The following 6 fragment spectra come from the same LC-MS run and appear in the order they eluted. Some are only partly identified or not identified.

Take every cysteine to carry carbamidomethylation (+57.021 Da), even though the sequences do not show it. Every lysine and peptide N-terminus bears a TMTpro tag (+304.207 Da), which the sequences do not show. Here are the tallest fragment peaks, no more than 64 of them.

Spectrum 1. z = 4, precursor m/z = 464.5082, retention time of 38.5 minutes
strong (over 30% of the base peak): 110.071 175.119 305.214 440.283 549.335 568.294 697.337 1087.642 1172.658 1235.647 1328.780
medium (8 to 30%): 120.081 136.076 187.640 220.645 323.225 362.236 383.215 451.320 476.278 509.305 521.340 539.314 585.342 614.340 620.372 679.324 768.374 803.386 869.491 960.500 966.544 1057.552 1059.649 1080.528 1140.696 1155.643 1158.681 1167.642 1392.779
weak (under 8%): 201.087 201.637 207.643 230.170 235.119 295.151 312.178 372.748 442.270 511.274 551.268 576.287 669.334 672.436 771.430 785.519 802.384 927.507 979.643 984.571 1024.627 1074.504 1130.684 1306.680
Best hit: no peptide assigned

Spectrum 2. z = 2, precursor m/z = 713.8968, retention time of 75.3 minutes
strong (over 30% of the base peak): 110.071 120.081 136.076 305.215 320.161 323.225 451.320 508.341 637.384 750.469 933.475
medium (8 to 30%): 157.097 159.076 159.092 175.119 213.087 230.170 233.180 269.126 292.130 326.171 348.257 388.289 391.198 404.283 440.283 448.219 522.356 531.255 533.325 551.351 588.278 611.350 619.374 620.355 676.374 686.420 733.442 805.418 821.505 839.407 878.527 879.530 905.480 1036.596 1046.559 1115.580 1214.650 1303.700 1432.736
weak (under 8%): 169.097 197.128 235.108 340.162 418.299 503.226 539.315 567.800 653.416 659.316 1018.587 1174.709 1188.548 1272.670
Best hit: no peptide assigned

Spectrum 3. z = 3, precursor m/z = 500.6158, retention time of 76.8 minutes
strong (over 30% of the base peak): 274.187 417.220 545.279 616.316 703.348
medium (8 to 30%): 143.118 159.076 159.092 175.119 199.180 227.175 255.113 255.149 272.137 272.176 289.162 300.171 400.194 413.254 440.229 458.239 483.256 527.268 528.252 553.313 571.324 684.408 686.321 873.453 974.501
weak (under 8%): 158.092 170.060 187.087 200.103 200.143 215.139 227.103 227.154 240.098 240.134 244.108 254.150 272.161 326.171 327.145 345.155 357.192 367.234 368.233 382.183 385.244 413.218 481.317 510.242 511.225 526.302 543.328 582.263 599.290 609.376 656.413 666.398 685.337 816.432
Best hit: not identified

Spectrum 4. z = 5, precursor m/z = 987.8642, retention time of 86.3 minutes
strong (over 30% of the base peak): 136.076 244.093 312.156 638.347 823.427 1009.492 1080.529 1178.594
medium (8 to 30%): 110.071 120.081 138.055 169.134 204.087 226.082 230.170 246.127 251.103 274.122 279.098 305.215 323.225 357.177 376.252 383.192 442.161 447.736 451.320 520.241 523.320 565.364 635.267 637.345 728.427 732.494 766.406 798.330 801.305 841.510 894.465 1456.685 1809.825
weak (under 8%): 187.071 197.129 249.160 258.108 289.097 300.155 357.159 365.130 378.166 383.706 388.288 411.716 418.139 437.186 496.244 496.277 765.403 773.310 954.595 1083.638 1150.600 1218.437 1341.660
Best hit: CIYCGFCQEACPVDAIVEGPNFEFSTETHEELLYNK
How sure: 60%
Lower-ranked matches: another sequence or form (40%)
Peak assignments: 451.320 -> y1 | 565.364 -> y2 | 728.427 -> y3 | 841.510 -> y4 | 954.595 -> y5 | 1083.638 -> y6 | 110.071 -> imm. H | 120.081 -> imm. F | 136.076 -> imm. Y | 305.215 -> whole tag

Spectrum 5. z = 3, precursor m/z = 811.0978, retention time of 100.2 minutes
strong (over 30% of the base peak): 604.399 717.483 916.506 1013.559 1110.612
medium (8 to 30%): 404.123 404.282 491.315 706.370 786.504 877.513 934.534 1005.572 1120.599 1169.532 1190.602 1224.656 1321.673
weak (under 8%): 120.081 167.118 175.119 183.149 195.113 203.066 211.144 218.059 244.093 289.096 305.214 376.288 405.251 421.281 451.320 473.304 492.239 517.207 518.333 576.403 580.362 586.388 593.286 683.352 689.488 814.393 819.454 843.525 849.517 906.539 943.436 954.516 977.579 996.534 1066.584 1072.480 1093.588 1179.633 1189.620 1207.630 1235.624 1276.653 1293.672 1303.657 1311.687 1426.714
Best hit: none found

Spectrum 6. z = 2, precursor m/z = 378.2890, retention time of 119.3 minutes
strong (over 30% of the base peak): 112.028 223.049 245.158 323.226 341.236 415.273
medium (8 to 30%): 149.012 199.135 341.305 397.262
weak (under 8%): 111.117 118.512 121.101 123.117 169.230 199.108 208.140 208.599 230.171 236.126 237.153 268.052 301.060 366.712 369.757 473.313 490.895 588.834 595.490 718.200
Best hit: unassigned

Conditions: The origin of the sample is Rattus norvegicus. The protease used was trypsin. Acquisition instrument: Q Exactive HF.